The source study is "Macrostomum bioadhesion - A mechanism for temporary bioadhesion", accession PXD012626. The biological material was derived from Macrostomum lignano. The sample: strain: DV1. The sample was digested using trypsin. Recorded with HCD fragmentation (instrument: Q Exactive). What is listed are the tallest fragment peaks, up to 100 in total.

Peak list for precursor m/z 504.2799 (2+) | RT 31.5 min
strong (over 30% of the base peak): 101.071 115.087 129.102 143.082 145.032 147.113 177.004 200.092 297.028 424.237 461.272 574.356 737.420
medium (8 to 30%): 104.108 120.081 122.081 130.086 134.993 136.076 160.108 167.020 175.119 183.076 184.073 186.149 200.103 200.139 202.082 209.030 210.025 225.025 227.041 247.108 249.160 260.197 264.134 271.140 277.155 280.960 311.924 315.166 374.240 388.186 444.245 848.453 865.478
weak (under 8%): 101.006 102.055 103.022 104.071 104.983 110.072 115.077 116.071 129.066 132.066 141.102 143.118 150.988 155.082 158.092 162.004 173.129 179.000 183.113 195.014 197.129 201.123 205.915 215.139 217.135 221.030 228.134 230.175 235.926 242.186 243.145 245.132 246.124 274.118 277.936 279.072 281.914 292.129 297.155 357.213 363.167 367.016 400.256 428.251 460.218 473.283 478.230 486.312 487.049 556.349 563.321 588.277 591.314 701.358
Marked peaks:
* 147.113 = y1 +K
* 260.197 = y2 +L
* 374.240 = y3 +N
* 461.272 = y4 +S
* 574.356 = y5 +L
* 737.420 = y6 +Y
* 865.478 = y7 +Q
* 143.082 = b2 +AA
* 271.140 = b3 +Q
* 129.102 = y1-H2O
* 130.086 = y1-NH3
* 242.186 = y2-H2O
* 357.213 = y3-NH3
* 444.245 = y4-NH3
* 556.349 = y5-H2O
* 848.453 = y7-NH3
* 424.237 = y7-H2O++
* 115.087 = a2
* 243.145 = a3
* 297.155 = int. LSN-H2O
* 315.166 = int. LSN
* 363.167 = int. AQY
* 428.251 = int. LSNL
* 478.230 = int. YLSN
* 101.071 = imm(Q)
* 136.076 = imm(Y)
Putative peptide: AAQYLSNLK - very strong
PTMs: none | Calculated monoisotopic mass: 1006.5447 Da | Error: +0.5 ppm | Matched intensity: 52% | Bond coverage: 7 of 8 | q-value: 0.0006 | Observed mass: 1006.545 Da